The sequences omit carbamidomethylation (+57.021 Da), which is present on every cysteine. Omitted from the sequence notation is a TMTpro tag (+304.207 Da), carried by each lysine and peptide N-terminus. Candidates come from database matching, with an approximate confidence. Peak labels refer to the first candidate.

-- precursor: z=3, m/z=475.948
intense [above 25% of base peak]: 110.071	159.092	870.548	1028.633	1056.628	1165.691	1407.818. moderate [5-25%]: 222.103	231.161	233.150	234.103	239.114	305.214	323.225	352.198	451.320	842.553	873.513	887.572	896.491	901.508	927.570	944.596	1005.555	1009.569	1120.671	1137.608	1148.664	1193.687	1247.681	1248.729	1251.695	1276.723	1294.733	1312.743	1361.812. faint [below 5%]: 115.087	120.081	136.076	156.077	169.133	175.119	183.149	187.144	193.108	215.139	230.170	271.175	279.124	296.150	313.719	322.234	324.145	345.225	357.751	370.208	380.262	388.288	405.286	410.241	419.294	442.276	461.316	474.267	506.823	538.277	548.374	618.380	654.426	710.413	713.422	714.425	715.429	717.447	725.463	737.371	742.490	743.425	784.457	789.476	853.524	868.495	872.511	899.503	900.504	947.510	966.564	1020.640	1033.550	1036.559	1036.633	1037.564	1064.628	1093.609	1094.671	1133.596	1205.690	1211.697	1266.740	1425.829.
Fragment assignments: 233.15: y2 +TL, 370.21: y3 +H, 461.32: b1 +R, 231.16: b1++, 742.49: b4 +PIA, 870.55: b5 +Q, 1056.63: b6 +W, 1193.69: b7 +H, 1294.73: b8 +T, 215.14: y2-H2O, 352.20: y3-H2O, 538.28: y4-H2O, 737.37: y6-H2O, 947.51: y8-H2O, 271.18: b2-NH3++, 654.43: b3-NH3, 725.46: b4-NH3, 853.52: b5-NH3, 1276.72: b8-H2O, 842.55: a5, 1028.63: a6, 1165.69: a7, 1266.74: a8, 713.42: precursor++, 1425.83: precursor, 410.24: internal-PIAQ, 110.07: imm H, 159.09: imm W, 305.21: whole tag
Putative peptide: RPIAQWHTL
Estimated confidence: very high, 99%
Mods: only the fixed ones
Formula: C60[13C]7H105N17[15N]2O15
Share of listed intensity explained: 59%
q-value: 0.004
Protein match: Synaptotagmin-1 (Syt1, P21707)
Termini: one end was not made by the enzyme
Order taken from the database: P2-A4

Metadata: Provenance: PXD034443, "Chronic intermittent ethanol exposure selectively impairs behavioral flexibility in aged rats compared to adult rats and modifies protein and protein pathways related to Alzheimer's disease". The sample comes from Rattus norvegicus. Proteins were subjected to digestion with trypsin. Acquisition was done on Q Exactive HF.